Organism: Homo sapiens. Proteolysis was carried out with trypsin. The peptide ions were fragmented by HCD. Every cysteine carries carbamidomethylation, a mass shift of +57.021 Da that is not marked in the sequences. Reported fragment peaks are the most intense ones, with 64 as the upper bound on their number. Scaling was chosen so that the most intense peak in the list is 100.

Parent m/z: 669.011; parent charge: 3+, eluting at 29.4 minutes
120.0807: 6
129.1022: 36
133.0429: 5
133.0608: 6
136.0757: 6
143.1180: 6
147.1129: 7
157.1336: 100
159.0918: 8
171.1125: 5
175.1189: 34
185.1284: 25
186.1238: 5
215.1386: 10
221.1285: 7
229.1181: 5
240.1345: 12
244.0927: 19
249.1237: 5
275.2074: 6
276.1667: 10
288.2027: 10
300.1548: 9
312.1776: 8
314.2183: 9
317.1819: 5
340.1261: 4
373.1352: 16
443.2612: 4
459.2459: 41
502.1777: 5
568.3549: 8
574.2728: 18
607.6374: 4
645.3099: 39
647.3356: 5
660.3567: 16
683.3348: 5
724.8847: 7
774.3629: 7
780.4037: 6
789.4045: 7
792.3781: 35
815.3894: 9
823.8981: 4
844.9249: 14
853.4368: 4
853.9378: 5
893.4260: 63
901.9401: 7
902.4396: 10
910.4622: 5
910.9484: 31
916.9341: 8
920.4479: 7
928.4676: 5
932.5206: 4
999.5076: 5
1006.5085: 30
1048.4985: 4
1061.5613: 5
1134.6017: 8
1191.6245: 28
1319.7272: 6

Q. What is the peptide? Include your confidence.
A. AIDQEEKGKITFADFHR (99%)

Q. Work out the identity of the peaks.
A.
* 120.0807 = F immonium
* 157.1336 = a2
* 175.1189 = y1
* 185.1284 = b2
* 186.1238 = int KG
* 215.1386 = int IT
* 221.1285 = int TF-CO
* 229.1181 = int ID
* 244.0927 = int DQ
* 249.1237 = int TF
* 300.1548 = b3
* 312.1776 = y2
* 314.2183 = int KGK
* 373.1352 = int DQE
* 443.2612 = int EKGK
* 459.2459 = y3
* 502.1777 = int DQEE
* 574.2728 = y4
* 607.6374 = y15^3
* 645.3099 = y5
* 724.8847 = y12^2
* 774.3629 = y6-H2O
* 780.4037 = y13-H2O^2
* 789.4045 = y13^2
* 792.3781 = y6
* 844.9249 = y14-NH3^2
* 853.4368 = y14^2
* 853.9378 = y14^2+i
* 893.4260 = y7
* 901.9401 = y15-H2O^2
* 902.4396 = y15-NH3^2
* 910.9484 = y15^2
* 999.5076 = b9
* 1006.5085 = y8
* 1134.6017 = y9
* 1191.6245 = y10
* 1319.7272 = y11